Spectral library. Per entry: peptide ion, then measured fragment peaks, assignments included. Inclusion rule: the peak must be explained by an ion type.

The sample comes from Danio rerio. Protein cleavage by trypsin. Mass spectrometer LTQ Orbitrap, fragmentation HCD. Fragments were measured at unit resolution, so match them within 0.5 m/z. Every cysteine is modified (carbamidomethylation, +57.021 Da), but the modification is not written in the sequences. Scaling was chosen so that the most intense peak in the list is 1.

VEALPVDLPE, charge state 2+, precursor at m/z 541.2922
1. 148.09 (0.02) <y1>
2. 201.15 (0.09) <a2>
3. 229.24 (0.10) <b2>
4. 245.10 (1.00) <y2>
5. 300.19 (0.26) <b3>
6. 385.32 (0.05) <a4>
7. 413.26 (0.04) <b4>
8. 609.26 (0.03) <b6>
9. 669.28 (0.04) <y6>
10. 696.41 (0.03) <a7>
11. 724.35 (0.15) <b7>
12. 725.27 (0.03) <b7 isotope>
13. 837.45 (0.03) <b8>
Confidence in the match: 0.99

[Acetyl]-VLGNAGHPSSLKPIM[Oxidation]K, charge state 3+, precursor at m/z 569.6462
1. 129.14 (0.04) <y1-H2O>
2. 227.20 (0.34) <a2>
3. 237.21 (0.04) <b2-H2O>
4. 255.17 (0.06) <b2>
5. 312.17 (0.03) <b3>
6. 409.26 (0.07) <b4-NH3>
7. 504.26 (0.11) <y4>
8. 605.97 (0.06) <y11++>
9. 641.49 (0.08) <y12++>
10. 718.13 (0.09) <y14-H2O++>
11. 727.04 (1.00) <y14++>
12. 783.56 (0.28) <y15++>
13. 1016.55 (0.21) <y9>
14. 1017.60 (0.11) <y9 isotope>
Confidence in the match: 0.85